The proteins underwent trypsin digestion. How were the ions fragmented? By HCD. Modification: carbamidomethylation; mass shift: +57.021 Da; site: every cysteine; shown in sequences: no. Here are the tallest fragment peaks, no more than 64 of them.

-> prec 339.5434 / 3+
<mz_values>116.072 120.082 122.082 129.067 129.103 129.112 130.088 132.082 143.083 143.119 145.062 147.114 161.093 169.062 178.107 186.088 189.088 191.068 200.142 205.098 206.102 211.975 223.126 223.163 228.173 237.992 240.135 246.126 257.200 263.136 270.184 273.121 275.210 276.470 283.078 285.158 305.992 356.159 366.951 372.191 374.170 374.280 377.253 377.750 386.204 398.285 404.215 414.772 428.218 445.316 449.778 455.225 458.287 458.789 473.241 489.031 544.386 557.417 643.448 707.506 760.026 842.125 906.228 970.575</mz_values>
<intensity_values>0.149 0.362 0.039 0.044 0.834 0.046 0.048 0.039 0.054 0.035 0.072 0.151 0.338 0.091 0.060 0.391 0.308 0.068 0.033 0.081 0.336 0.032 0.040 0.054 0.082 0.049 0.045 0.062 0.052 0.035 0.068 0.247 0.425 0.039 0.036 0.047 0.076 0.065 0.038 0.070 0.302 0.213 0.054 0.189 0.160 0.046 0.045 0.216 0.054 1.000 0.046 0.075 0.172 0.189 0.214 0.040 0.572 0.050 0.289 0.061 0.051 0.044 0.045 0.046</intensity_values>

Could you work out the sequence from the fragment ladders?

For precursor m/z 339.5434 and charge 3+: neutral mass 1015.608 Da.

y series, read from the C-terminus, starting from water plus a proton (19.018):
y1 147.114: +128.096 = K
y2 275.210: +128.096 = K
y3 374.280: +99.070 = V
y4 445.316: +71.036 = A
y5 544.386: +99.070 = V
y6 643.448: +99.062 = V
Taking the last y ion from MH+ leaves 373.17 = an unassigned stretch

b ladder as read from the N-terminus, with a proton (1.007) as the base:
b2 189.088: +188.081 = tentatively G + M, or S + T, order unknown
b4 374.170: +185.082 = tentatively A + N, or G + Q, order unknown
b5 473.241: +99.071 = V

The steps fix (188.081 Da)(185.082 Da)VVAVKK, where a mass stands for residues that they leave open.

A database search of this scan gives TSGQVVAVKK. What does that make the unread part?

TS weighs 188.080, for the gap of 188.081.
GQ weighs 185.080, for the gap of 185.082.
Calculated mass 1015.603 Da; observed 1015.608 Da.

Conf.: 99%
Annotation: y(1) = 147.114 | y(2) = 275.210 | y(3) = 374.280 | y(4) = 445.316 | y(4) 2+ = 223.163 | y(5) = 544.386 | y(6) = 643.448 | y(8) 2+ = 414.772 | y(9) 2+ = 458.287 | b(2) = 189.088 | b(4) = 374.170 | b(5) = 473.241 | y(1)-H2O = 129.103 | y(1)-NH3 = 130.088 | y(2)-H2O = 257.200 | y(7)-NH3 2+ = 377.750 | y(9)-NH3 2+ = 449.778 | b(4)-H2O = 356.159 | b(5)-H2O = 455.225 | a(2) = 161.093 | internal SG = 145.062 | internal GQ = 186.088 | internal VK = 228.173 | internal VVA = 270.184 | internal SGQ = 273.121 | internal GQV = 285.158 | internal SGQV = 372.191 | y(9) 2+ isotope = 458.789